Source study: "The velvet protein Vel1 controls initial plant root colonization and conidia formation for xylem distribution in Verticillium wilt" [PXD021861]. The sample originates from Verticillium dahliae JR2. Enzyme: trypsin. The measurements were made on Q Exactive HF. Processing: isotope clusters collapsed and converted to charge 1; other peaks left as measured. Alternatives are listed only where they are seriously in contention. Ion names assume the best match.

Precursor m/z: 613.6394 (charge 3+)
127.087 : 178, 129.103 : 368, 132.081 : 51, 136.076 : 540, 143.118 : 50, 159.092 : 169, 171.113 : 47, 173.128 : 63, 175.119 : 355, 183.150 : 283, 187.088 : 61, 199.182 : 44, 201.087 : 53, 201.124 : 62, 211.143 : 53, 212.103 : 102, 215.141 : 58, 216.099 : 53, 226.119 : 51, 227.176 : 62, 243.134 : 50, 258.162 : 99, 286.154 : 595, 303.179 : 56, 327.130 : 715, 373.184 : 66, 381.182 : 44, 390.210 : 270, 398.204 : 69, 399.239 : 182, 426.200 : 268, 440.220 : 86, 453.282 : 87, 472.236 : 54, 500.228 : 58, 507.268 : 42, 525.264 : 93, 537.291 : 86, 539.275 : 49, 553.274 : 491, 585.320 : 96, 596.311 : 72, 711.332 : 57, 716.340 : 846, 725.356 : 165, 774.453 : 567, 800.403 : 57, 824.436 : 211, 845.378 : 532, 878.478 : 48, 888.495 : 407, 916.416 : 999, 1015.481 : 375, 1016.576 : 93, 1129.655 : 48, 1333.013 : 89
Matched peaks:
- Imm-Y, 136.076
- int(VA-28), 143.118
- Imm-W, 159.092
- int(VA), 171.113
- y1, 175.119
- int(LP-28), 183.150
- int(AE), 201.087
- int(LP), 211.143
- int(PN), 212.103
- int(SQ), 216.099
- a2, 258.162
- b2, 286.154
- y2, 303.179
- int(PND), 327.130
- y3-17, 373.184
- y3, 390.210
- b3, 399.239
- int(PNDV), 426.200
- int(PNDVV), 525.264
- y4, 553.274
- y5, 716.340
- b6, 725.356
- b7, 824.436
- y6, 845.378
- y7, 916.416
- y8, 1015.481
Leading candidate: VWLPNDVVAEYYSQR [confident, 99%]
Mods: none | Calculated monoisotopic mass: 1837.8999 Da | Precursor mass error: -1.9 ppm | Share of listed intensity explained: 71% | Bonds covered: 11 of 14 | Precursor neutral mass: 1837.896 Da